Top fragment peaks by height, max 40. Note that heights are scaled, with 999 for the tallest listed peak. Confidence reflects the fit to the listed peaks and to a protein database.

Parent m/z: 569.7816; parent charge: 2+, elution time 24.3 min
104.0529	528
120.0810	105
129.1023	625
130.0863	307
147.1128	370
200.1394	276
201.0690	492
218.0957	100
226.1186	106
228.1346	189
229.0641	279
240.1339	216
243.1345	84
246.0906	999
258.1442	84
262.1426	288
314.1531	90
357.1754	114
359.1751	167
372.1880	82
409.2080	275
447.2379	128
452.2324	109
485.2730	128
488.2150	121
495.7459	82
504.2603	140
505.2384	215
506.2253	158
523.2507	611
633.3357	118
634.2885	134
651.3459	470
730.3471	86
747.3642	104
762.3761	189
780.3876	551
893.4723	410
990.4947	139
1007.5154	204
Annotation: 147.1128 is y1+ +K, 262.1426 is y2+ +D, 409.2080 is y3+ +F, 523.2507 is y4+ +N, 651.3459 is y5+ +K, 780.3876 is y6+ +E, 893.4723 is y7+ +L, 447.2379 is y7++, 1007.5154 is y8+ +N, 504.2603 is y8++, 246.0906 is b2+ +MN, 359.1751 is b3+ +L, 488.2150 is b4+ +E, 129.1023 is y1-H2O+, 130.0863 is y1-NH3+, 505.2384 is y4-H2O+, 506.2253 is y4-NH3+, 633.3357 is y5-H2O+, 762.3761 is y6-H2O+, 990.4947 is y8-NH3+, 495.7459 is y8-NH3++, 229.0641 is b2-NH3+, 218.0957 is a2+, 200.1394 is int. NL-CO, 228.1346 is int. NL, 240.1339 is int. EK-H2O, 243.1345 is int. LE, 258.1442 is int. EK, 357.1754 is int. NLE, 372.1880 is int. EKN, 485.2730 is int. NLEK, 104.0529 is imm(M), 120.0810 is imm(F)
Peptide: MNLEKNFDK
Confidence: confident, 99%
Other candidates: none found
Explained intensity: 89%
Bond coverage: 8 of 8
Neutral mass: 1137.549 Da
Order not shown by the fragments: none

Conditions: The sample: run type: standard. Fragmentation method: HCD. Origin: chemical peptide synthesis.